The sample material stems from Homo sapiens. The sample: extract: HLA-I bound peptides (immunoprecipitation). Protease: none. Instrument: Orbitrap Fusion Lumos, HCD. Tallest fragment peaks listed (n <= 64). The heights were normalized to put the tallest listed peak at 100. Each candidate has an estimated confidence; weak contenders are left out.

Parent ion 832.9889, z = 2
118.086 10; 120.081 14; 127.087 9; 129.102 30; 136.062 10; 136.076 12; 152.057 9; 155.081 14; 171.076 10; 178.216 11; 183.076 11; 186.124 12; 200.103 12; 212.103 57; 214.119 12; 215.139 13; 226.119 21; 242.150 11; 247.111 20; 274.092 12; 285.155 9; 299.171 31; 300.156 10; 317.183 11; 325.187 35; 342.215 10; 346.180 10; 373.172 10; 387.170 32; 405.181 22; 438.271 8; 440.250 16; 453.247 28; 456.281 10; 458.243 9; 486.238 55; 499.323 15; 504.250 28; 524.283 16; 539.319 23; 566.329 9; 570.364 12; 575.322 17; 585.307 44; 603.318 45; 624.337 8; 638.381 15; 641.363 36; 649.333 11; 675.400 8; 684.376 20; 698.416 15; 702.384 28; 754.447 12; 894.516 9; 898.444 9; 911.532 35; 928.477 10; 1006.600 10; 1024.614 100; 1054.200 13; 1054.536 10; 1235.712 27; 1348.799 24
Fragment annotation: 118.086 is y1+; 186.124 is b2+; 214.119 is GGV internal; 299.171 is y3-H2O+; 300.156 is y3-NH3+; 317.183 is y3+; 325.187 is LPN internal; 438.271 is LPNI internal; 453.247 is PNIQ internal; 499.323 is b5+; 524.283 is PNIQA internal; 570.364 is b6+; 624.337 is y6-NH3+; 641.363 is y6+; 698.416 is b7+; 754.447 is y7+; 911.532 is b10+; 1006.600 is b11-H2O+; 1024.614 is b11+; 1235.712 is b13+; 1348.799 is b14+
First choice: GKVTIAQGGVLPNIQAV (prob. 99%)
Mods: none
Formula: C74H129N21O22
Theoretical neutral mass: 1663.9621 Da
Precursor error: +0.7 ppm
Share of listed intensity explained: 38%
Precursor neutral mass: 1663.963 Da